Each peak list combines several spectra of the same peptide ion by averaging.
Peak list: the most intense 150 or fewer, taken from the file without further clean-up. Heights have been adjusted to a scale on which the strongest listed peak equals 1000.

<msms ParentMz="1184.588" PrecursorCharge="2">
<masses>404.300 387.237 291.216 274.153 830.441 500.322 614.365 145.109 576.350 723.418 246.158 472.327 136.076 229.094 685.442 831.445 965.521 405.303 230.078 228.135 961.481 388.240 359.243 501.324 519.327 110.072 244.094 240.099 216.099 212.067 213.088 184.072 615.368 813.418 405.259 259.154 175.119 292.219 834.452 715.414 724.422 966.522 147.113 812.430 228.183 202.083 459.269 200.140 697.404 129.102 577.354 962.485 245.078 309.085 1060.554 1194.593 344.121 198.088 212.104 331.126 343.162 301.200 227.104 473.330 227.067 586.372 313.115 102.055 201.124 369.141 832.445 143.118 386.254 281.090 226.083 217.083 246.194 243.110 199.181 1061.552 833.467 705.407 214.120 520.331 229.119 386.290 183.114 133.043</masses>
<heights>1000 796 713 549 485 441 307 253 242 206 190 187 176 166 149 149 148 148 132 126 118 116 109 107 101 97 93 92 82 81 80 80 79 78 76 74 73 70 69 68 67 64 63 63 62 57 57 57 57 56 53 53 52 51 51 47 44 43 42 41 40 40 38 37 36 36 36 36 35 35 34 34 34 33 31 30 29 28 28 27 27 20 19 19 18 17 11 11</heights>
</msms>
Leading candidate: (+144.10)-ELINTDMVNNDNQFGDLK(+144.10)
ID confidence: 99%
Share of listed intensity explained: 82%
Annotated peaks:
mz,ion
404.30,y2
387.24,b2
291.22,y1
274.15,b1
830.44,b6
500.32,b3
614.37,b4
145.11,whole tag
576.35,y4
723.42,y5
246.16,a1
472.33,a3
229.09,internal-NN
831.45,b6 13C
965.52,y7
405.30,y2 13C
230.08,internal-ND
228.14,internal-IN
961.48,b7
388.24,b2 13C
359.24,a2
501.32,y3-H2O
519.33,y3
216.10,internal-NT
615.37,b4 13C
813.42,b6-NH3
292.22,y1 13C
834.45,y6-NH3
715.41,b5
724.42,y5 13C
966.52,y7 13C
812.43,b6-H2O
202.08,internal-ND-CO
200.14,internal-IN-CO
697.40,b5-H2O
577.35,y4 13C
962.49,b7 13C
1060.55,b8
1194.59,y9
344.12,internal-NND
198.09,internal-NT-H2O
331.13,internal-NTD
473.33,a3 13C
586.37,a4
313.12,internal-NTD-H2O
102.06,immonium E
201.12,internal-DL-CO
832.45,b6 13C2
217.08,internal-TD
243.11,internal-NQ
1061.55,b8 13C
833.47,y6-H2O
705.41,y5-H2O
214.12,internal-VN
520.33,y3 13C
229.12,internal-DL
386.29,y2-H2O

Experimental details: The origin of the sample is Plasmodium falciparum. Fragmentation used: HCD.